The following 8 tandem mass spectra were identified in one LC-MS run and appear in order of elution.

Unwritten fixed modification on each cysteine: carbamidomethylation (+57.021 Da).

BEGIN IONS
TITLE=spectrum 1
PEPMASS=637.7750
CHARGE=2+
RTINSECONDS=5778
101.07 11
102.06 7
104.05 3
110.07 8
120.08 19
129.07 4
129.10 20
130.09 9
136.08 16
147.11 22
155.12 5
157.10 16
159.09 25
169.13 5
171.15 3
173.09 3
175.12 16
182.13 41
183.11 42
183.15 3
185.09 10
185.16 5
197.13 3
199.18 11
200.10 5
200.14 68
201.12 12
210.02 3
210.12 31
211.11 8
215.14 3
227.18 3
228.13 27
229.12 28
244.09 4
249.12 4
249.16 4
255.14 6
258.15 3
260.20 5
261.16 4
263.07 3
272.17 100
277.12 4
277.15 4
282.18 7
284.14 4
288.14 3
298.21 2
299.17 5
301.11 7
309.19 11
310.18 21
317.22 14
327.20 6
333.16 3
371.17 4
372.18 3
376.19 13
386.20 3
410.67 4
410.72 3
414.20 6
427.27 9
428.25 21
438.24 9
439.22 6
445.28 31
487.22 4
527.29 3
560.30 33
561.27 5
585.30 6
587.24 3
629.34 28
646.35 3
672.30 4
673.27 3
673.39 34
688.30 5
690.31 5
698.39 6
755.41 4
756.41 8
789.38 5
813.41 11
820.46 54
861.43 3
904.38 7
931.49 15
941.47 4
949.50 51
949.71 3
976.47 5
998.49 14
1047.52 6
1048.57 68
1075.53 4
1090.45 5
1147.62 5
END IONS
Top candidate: SPWTDWDDPR
Estimated confidence: very high
Theoretical neutral mass: 1273.5364 Da
Fragment assignments: a2 (157.10), immonium W (159.09), y1 (175.12), b2 (185.09), y2-17 (255.14), y2 (272.17), b3 (371.17), b5 (587.24), y5 (688.30), y7 (904.38), y8 (1090.45)

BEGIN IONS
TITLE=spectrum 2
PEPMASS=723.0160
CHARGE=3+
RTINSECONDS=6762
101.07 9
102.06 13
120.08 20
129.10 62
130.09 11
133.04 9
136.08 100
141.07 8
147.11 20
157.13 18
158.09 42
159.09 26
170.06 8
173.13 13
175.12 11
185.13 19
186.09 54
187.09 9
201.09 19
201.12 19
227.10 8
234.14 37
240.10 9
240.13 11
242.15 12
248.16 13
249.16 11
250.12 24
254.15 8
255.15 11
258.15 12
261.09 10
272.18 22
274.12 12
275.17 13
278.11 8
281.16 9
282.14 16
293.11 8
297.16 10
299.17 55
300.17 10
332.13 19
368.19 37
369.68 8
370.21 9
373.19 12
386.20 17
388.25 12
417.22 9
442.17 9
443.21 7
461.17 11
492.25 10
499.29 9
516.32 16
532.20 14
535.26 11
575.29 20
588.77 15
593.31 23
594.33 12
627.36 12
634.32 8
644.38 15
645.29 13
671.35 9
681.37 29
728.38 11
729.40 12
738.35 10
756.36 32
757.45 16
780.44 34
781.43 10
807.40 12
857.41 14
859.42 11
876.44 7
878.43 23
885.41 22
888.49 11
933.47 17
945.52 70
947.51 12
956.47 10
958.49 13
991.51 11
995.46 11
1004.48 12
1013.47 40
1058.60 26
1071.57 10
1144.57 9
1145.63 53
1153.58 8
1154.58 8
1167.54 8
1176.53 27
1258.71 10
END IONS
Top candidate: HGPSITYEQYLAEMEAIKS
Estimated confidence: very high
Theoretical neutral mass: 2166.0303 Da
Source protein: Zinc finger CHCC-type domain-containing protein (DPMN_035591, A0A9D4M7U7)
Fragment assignments: immonium Q (101.07), immonium E (102.06), immonium Y (136.08), y4-17^2+ (201.12), y2 (234.14), b6^2+ (297.16), internal AEM (332.13), b7-18^2+ (369.68), b8^2+ (443.21), internal AEME (461.17), b5 (492.25), b6-18 (575.29), b10^2+ (588.77), b6 (593.31), b7-18 (738.35), b7 (756.36), y8 (878.43), b8 (885.41), y9 (991.51), b9-18 (995.46), b9 (1013.47), y10 (1154.58), b10 (1176.53)

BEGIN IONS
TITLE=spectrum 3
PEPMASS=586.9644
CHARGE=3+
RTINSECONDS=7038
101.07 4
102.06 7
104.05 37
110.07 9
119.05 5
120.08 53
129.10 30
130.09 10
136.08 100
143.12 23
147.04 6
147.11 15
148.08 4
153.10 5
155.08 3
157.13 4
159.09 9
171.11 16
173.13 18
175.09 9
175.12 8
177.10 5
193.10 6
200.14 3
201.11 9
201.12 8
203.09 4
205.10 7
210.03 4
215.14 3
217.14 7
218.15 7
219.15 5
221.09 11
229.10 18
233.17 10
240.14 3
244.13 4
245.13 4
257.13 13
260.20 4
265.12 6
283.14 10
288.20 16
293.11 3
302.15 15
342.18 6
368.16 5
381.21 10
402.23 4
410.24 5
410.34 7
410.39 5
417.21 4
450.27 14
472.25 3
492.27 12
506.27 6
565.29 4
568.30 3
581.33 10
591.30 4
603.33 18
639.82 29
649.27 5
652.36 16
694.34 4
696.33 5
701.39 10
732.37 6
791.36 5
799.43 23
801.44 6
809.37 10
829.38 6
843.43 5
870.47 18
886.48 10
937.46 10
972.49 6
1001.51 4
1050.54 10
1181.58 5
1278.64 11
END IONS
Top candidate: YGFIPMIKDEDFGVK
Estimated confidence: very high
Theoretical neutral mass: 1757.8698 Da
Source protein: cathepsin X (DPMN_097718, A0A9D4LAR8)
Fragment assignments: immonium E (102.06), immonium M (104.05), immonium F (120.08), y1-18 (129.10), y1-17 (130.09), immonium Y (136.08), y1 (147.11), a2 (193.10), b2-18 (203.09), b2 (221.09), internal IPM (342.18), b3 (368.16), y4 (450.27), y5 (565.29), y10^2+ (591.30), y11^2+ (639.82), y6 (694.34), y7-18 (791.36), y7 (809.37), y8 (937.46), y9 (1050.54), y10 (1181.58), y11 (1278.64)

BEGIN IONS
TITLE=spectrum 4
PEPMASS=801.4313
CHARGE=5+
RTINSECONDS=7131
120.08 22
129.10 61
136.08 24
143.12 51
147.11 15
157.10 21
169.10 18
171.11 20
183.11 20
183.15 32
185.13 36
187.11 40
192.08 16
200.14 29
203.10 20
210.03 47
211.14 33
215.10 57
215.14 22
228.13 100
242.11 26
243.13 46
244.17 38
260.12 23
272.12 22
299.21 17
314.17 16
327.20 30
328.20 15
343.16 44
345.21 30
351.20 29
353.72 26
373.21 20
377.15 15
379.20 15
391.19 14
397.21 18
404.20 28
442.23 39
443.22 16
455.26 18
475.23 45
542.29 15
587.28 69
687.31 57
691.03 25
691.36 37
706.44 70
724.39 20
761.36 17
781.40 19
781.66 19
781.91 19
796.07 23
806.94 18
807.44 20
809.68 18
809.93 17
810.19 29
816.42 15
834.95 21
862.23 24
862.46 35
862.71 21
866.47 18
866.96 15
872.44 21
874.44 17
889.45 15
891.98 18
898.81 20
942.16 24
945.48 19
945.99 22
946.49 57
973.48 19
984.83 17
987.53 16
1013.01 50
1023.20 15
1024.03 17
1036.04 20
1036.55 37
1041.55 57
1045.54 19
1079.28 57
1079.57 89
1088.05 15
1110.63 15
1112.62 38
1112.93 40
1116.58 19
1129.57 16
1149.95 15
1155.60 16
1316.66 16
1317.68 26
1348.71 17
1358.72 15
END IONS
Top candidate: VDVGAVQVLGLEEPIKVGEPRPITIMTSTTGKPDAPCK
Estimated confidence: high
Theoretical neutral mass: 4002.1170 Da
Source protein: Uncharacterized protein (DPMN_118122, A0A9D4JN80)
Fragment assignments: y1-18 (129.10), y1 (147.11), a2 (187.11), b2 (215.10), b3 (314.17), y3 (404.20), b5 (442.23), y4 (475.23), y6 (687.31), y19^3+ (691.03), y19^3+ iso1 (691.36), y24^3+ (866.47), y8 (872.44), y25^3+ (898.81), y9 (973.48), y27^3+ (984.83), y18^2+ (987.53), y19^2+ (1036.04), y19^2+ iso1 (1036.55), y29^3+ (1041.55)

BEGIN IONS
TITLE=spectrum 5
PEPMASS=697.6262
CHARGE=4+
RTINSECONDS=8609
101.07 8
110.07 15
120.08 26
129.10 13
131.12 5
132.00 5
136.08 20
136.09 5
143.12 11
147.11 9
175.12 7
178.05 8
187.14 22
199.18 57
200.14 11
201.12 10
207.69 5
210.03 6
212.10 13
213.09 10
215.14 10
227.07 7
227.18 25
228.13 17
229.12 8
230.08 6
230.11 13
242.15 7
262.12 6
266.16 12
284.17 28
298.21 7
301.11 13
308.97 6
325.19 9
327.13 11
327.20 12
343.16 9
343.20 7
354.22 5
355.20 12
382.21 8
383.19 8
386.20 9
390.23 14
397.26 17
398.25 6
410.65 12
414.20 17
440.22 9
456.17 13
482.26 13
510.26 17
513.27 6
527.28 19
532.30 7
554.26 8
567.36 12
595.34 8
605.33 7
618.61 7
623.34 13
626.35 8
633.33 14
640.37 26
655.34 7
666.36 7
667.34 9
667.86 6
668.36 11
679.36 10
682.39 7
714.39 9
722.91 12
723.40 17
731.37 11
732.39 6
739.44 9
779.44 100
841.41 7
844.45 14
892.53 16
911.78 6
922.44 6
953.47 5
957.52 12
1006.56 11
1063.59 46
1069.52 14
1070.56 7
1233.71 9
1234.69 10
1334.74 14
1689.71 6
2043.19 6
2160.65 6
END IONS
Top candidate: LIADNLVEDGATLQTGIGNLPDAVLHK
Estimated confidence: very high
Theoretical neutral mass: 2786.4814 Da
Source protein: Acetyl-CoA hydrolase (DPMN_118906, A0A9D4JRH9)
Fragment assignments: immonium Q (101.07), immonium H (110.07), y1-18 (129.10), y1 (147.11), internal TL-28 (187.14), a2 (199.18), internal VE-28 (201.12), internal QT-18 (212.10), internal PD (213.09), internal TL (215.14), b2 (227.18), y6^3+ (228.13), internal VE (229.12), internal DN (230.08), internal QT (230.11), internal LQ (242.15), y2-18 (266.16), y2 (284.17), b3 (298.21), internal ADN (301.11), internal NLP (325.19), internal NLV (327.20), internal DNL (343.16), y10^3+ (355.20), internal GNLP (382.21), internal PDAV (383.19), y7^2+ (390.23), y3 (397.26), internal IADN (414.20), internal NLPD (440.22), b5-17 (510.26), b5 (527.28), y10^2+ (532.30), y5 (567.36), b6-17 (623.34), b6 (640.37), y6 (682.39), y14-18^2+ (722.91), y14-17^2+ (723.40), b7 (739.44), y7 (779.44), y8 (892.53), y9 (1006.56), y10 (1063.59), y12 (1233.71), y13 (1334.74)

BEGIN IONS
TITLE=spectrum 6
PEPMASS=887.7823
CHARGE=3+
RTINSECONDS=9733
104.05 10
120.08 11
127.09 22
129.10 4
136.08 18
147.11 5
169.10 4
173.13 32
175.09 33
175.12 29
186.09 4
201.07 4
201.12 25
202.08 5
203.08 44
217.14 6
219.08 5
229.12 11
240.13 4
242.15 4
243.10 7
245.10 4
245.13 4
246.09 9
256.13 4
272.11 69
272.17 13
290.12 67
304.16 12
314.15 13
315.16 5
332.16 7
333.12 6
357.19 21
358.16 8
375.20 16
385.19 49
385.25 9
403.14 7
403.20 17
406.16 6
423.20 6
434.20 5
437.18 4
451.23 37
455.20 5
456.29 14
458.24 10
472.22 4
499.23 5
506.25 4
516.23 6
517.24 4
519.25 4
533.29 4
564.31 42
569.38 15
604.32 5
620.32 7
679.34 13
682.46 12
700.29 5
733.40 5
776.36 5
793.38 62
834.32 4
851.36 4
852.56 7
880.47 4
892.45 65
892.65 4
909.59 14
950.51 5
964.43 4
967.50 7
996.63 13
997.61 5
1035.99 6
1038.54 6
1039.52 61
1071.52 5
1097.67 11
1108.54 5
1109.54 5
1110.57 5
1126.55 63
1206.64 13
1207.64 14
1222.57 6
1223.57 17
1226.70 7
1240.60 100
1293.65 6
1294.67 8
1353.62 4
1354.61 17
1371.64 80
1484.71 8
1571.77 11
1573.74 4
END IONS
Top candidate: ACGNMFGLLQGQSAETSGGLLIALPR
Estimated confidence: high
Theoretical neutral mass: 2660.3414 Da
Source protein: Selenide, water dikinase (DPMN_121294, A0A9D4GMZ0)
Fragment assignments: immonium M (104.05), immonium F (120.08), y1 (175.12), y2 (272.17), y3 (385.25), b4 (403.14), y4 (456.29), y5 (569.38), y6 (682.46), b8-17 (834.32), b8 (851.36), y8 (852.56), y9 (909.59), b9 (964.43), y10 (996.63), y11 (1097.67), y24-18^2+ (1206.64), y12 (1226.70)
Probably mixed in: AMSIMNSFVNDIFER (2+), giving b2 (203.08), b3 (290.12), y2 (304.16), b4 (403.20), y3 (451.23), y4 (564.31), y5 (679.34), y6 (793.38), y7 (892.45), y8 (1039.52), y9 (1126.55), y10 (1240.60), y11 (1371.64), y12 (1484.71)

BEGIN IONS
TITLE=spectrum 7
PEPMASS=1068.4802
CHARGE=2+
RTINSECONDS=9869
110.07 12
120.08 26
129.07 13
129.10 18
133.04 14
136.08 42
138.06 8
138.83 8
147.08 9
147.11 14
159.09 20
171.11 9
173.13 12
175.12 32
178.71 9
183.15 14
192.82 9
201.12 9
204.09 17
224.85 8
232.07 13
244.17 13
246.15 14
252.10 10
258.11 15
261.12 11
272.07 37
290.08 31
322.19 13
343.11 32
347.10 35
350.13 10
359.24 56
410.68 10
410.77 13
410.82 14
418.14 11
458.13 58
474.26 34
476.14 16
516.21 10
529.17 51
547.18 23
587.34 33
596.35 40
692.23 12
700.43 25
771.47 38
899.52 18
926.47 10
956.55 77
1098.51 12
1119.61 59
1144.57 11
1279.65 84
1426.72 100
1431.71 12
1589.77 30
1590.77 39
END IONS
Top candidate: ECADAYFCYGQALLDLAR
Estimated confidence: very high
Theoretical neutral mass: 2134.9452 Da
Source protein: Tetratricopeptide SHNi-TPR domain-containing protein (DPMN_192605, A0A9D3Y3S3)
Fragment assignments: immonium F (120.08), immonium C(cam) (133.04), immonium Y (136.08), y1 (175.12), internal CA (232.07), y2 (246.15), internal ADA (258.11), b2-18 (272.07), b2 (290.08), b3-18 (343.11), internal CAD (347.10), internal DAY (350.13), y3 (359.24), internal CADA (418.14), b4-18 (458.13), y4 (474.26), b4 (476.14), b5-18 (529.17), b5 (547.18), y5 (587.34), b6-18 (692.23), y6 (700.43), y7 (771.47), y8 (899.52), y9 (956.55), y10 (1119.61), y11 (1279.65), y12 (1426.72), y13 (1589.77), y13 iso1 (1590.77)

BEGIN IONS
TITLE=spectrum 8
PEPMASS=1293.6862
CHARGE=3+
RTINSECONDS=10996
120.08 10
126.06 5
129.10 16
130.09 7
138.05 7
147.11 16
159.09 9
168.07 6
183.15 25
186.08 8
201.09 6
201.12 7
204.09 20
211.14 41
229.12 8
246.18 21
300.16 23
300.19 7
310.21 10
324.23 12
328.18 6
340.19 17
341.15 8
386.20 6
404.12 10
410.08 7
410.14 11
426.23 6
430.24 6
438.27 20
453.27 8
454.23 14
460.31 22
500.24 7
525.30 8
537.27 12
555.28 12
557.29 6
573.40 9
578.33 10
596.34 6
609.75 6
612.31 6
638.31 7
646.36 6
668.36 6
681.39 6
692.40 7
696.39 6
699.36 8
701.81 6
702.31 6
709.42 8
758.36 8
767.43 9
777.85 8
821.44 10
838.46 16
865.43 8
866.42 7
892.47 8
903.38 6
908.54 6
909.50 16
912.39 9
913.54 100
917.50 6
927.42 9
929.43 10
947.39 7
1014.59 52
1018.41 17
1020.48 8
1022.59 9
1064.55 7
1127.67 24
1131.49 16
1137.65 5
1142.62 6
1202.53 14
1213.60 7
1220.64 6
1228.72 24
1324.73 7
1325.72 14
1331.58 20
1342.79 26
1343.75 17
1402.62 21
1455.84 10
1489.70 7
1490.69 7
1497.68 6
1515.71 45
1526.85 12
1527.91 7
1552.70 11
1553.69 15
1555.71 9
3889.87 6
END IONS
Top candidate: AIKDECDADLAEAIPILNSALEALNTLTPQDITIVK
Estimated confidence: very high
Theoretical neutral mass: 3878.0235 Da
Source protein: EF-hand domain-containing protein (DPMN_184679, A0A9D4I6L5)
Fragment assignments: y1-18 (129.10), y1-17 (130.09), y1 (147.11), y2 (246.18), internal ADL (300.16), internal IPI (324.23), internal PQD (341.15), internal LNSA (386.20), internal PILN (438.27), internal PQDI (454.23), y4 (460.31), internal PILNS (525.30), internal PQDIT (555.28), b5 (557.29), y5 (573.40), internal PILNSA (596.34), internal PQDITI (668.36), b13^2+ (701.81), b13^2+ iso1 (702.31), b14^2+ (758.36), b8 (903.38), y8 (913.54), y9 (1014.59), b9 (1018.41), b19^2+ (1020.48), y10 (1127.67), b10 (1131.49), b11 (1202.53), y11 (1228.72), y12-18 (1324.73), y12-17 (1325.72), b12 (1331.58), b13 (1402.62), y13 (1455.84), b14-18 (1497.68), b14 (1515.71)

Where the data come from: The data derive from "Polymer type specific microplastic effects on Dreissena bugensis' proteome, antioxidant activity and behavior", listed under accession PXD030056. Taxon: Dreissena rostriformis bugensis. Conditions of this sample: material: digestive gland. The proteins were cleaved with trypsin. Acquisition was done on Q Exactive HF-X.